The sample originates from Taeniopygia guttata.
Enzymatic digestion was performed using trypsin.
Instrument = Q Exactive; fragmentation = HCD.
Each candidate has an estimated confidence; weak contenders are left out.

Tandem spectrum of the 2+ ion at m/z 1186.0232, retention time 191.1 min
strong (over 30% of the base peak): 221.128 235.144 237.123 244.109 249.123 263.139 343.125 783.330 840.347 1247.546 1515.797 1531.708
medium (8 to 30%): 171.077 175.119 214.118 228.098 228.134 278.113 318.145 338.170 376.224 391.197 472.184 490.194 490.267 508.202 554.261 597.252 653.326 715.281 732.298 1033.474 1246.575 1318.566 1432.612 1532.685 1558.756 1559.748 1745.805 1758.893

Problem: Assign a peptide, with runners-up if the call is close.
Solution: VYINYFDM[+15.9949]NAANVGWN[+0.9840]GSTFA - very likely

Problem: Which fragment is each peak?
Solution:
| m/z | ion |
|---|---|
| 237.12 | y2 |
| 338.17 | y3 |
| 597.25 | y6 |
| 783.33 | y7 |
| 840.35 | y8 |
| 263.14 | b2 |
| 376.22 | b3 |
| 490.27 | b4 |
| 653.33 | b5 |
| 1247.55 | b10 |
| 1318.57 | b11 |
| 1432.61 | b12 |
| 1531.71 | b13 |
| 235.14 | a2 |
| 214.12 | NV internal |
| 221.13 | TF-CO internal |
| 228.13 | IN internal |
| 244.11 | GW internal |
| 249.12 | TF internal |
| 278.11 | NY internal |
| 391.20 | YIN internal |
| 554.26 | YINY internal |